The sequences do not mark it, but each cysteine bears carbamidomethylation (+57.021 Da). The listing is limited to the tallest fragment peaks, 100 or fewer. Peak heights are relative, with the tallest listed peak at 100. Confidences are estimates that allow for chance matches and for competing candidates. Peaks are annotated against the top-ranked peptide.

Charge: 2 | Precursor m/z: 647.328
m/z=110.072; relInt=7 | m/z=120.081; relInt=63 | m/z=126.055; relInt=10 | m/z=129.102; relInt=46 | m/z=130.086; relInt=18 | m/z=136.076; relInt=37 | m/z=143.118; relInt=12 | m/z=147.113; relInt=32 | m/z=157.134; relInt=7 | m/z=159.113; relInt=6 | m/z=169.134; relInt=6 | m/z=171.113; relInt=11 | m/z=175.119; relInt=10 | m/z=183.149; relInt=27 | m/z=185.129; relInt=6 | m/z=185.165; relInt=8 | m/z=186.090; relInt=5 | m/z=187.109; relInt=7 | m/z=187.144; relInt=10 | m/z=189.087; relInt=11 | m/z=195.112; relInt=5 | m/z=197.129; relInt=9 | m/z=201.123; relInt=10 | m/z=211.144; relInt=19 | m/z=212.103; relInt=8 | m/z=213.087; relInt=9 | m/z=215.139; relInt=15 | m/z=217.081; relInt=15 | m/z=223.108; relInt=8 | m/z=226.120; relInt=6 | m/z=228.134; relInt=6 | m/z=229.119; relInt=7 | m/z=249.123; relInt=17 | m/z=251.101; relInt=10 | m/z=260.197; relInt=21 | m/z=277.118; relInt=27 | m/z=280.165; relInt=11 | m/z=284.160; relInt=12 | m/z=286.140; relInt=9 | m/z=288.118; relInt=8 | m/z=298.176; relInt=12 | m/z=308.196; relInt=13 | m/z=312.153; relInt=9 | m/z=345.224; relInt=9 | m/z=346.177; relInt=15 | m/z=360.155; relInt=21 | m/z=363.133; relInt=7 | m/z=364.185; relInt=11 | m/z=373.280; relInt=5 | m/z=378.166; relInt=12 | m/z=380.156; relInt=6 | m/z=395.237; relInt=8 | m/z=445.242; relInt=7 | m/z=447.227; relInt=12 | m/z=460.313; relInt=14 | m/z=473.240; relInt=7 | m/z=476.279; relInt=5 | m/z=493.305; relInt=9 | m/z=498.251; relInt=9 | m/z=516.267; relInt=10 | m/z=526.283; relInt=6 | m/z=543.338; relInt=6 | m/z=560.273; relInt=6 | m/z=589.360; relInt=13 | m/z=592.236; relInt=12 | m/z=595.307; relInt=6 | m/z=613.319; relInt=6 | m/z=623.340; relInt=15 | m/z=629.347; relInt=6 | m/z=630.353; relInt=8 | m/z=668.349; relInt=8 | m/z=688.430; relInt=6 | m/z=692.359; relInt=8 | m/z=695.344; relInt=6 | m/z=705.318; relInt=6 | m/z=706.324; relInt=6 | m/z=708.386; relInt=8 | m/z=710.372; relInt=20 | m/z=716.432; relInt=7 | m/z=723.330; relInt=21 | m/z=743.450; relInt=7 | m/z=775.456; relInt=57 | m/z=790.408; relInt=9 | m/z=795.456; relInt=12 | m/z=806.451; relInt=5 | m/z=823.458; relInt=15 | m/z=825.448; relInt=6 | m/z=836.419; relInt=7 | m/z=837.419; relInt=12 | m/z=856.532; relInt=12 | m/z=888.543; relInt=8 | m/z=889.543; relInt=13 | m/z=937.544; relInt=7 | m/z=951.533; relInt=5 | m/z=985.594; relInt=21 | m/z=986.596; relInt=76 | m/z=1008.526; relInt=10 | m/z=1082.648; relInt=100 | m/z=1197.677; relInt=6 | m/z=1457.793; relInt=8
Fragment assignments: 120.081: immonium F, 129.102: y1-H2O, 130.086: y1-NH3, 143.118: a2, 147.113: y1, 171.113: b2, 260.197: y2, 286.140: b3, 790.408: y7, 1008.526: y9
Candidate peptides:
1. GLDFAGLMNDIK | probable
Calculated mass: 1292.6435 Da
Bond coverage: 5 of 11
Protein: Aspartate aminotransferase (LOC100826634, I1GY46)
Location: 186-197
Organism: Brachypodium distachyon
Measured neutral mass: 1292.641 Da
Stretches of unproven order: G1-L2, F4-A5, G6-D10

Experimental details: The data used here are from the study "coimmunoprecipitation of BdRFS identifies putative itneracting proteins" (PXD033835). The sample originates from Brachypodium distachyon. Experimental condition: material: leaf; health: healthy; extract: co-immunoprecipitation eluate, in-gel trypsin digest. The protease used was trypsin. Which instrument? Q Exactive HF. Peaks come from MaxQuant's processed lists, in which most multiply charged fragments are given as 1+.